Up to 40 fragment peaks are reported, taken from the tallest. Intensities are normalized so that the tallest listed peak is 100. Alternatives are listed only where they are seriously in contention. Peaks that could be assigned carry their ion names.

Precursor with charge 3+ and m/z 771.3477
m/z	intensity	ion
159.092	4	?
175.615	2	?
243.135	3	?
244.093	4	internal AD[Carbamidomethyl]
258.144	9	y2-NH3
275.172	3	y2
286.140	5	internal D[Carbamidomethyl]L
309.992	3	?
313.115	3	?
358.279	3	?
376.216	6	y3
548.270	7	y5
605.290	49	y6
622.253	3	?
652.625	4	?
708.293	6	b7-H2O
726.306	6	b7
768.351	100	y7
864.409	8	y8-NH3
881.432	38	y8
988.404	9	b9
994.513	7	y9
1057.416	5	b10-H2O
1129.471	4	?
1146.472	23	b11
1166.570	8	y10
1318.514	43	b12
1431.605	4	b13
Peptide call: LDHSEGSFDSAD[Carbamidomethyl]LIYGGDTQK, 90%
Monoisotopic mass: 2311.0240 Da
Precursor mass error: -1.2 ppm
Share of listed intensity explained: 92%
Bonds covered: 10 of 20
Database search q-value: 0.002
Organism: Flavobacterium johnsoniae
Measured neutral mass: 2311.021 Da
Order not fixed by the main ion series: L1-S7, F8-D9, S10-A11, G17-D18, Q20-K21

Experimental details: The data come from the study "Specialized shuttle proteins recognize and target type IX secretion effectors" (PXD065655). Taxon: Flavobacterium johnsoniae. Cells cross-linked with DSSO, lysed in DDM, anti-GFP agarose pull-down, short SDS-PAGE stacking, in-gel trypsin digest; nanoLC C18 50 cm, Q Exactive Plus, data-dependent top-10 HCD, label-free quantification. Sample details: strain: CJ1827 (streptomycin-resistant derivative of ATCC 17061); material: cell lysate; medium: Casitone Yeast Extract (CYE); extract: anti-GFP co-immunoprecipitation after DSSO cross-linking. The digestion used trypsin. What were the spectra measured on? Q Exactive Plus. The peak lists were processed by MaxQuant, which moves fragments of known charge to their 1+ m/z.